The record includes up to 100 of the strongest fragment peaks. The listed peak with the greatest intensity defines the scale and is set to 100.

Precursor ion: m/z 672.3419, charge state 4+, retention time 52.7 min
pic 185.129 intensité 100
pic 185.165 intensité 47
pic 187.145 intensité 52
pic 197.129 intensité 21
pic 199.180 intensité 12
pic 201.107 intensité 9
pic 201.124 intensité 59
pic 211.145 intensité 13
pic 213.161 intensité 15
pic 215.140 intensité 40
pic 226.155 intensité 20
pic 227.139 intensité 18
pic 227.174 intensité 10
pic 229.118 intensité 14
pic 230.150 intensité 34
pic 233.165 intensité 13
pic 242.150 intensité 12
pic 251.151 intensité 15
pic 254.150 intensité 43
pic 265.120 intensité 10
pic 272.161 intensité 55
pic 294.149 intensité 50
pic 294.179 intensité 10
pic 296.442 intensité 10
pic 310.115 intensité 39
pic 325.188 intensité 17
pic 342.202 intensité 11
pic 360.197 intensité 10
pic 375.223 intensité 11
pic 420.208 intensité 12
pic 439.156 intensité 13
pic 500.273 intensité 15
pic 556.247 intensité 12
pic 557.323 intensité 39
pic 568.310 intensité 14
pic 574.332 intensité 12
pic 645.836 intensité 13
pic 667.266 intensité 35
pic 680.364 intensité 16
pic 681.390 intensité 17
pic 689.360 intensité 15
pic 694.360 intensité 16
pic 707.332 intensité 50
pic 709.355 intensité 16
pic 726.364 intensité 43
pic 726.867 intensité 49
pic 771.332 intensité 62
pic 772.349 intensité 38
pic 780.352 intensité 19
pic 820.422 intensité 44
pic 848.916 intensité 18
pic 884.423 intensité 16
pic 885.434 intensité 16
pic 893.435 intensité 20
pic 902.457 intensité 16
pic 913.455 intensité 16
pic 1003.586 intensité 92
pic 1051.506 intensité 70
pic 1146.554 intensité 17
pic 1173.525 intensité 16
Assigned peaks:
* 294.149 = y2 +M(+15.99)K
* 556.247 = y4 +FD
* 771.332 = y7 +GSA
* 884.423 = y8 +L
* 726.364 = y13²⁺
* 185.129 = b2 +AL
* 272.161 = b3 +S
* 230.150 = y2-CH4SO
* 820.422 = y8-CH4SO
* 254.150 = b3-H2O
* 325.188 = b4-H2O
* 310.115 = int HGD
* 342.202 = int ILD
* 439.156 = int EHGD
* 568.310 = int PKENV
* 681.390 = int PKENVL
* 726.867 = y13²⁺ isotope
* 885.434 = y8 isotope
Interpretation: ALSAILDIEHGDPKENVLGSAFDM(+15.99)K
Conf.: probable
Modifications: oxidation on M24 | Calculated monoisotopic mass: 2685.3320 Da | Mass error: +2.4 ppm | Backbone bonds with an ion: 7 of 24 | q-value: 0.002 | Protein: Platelet-activating factor acetylhydrolase (Pla2g7, Q60963) | Residues whose order the peaks leave open: A1-L2, A4-D12, P13-V17, G19-A21, F22-D23, M24-K25

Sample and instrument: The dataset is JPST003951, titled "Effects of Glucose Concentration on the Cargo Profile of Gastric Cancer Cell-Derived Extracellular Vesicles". The specimen is from Mus musculus. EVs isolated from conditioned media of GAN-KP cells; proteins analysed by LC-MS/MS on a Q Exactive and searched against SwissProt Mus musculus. Sample conditions: strain: GAN-KP gastric cancer cells; material: extracellular vesicles from conditioned medium. Digestion was done with trypsin. The instrument in this experiment was Q Exactive.